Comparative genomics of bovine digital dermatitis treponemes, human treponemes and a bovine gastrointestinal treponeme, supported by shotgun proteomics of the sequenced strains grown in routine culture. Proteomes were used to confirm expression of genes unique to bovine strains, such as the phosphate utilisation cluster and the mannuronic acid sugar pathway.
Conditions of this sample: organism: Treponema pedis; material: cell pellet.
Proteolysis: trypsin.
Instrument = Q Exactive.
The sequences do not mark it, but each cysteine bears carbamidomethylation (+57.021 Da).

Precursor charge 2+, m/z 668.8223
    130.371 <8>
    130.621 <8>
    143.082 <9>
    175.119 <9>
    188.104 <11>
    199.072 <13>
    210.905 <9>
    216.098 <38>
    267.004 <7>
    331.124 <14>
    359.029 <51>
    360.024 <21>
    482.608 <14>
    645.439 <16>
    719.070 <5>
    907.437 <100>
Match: NTDVSTNESITR
Probability correct: 0.90
Precursor mass error: +2.5 ppm
Share of listed intensity explained: 56%
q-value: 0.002
Neutral mass: 1335.630 Da
Assignments:
175.119,y1
188.104,a2
199.072,b2-17
216.098,b2
331.124,b3
907.437,y8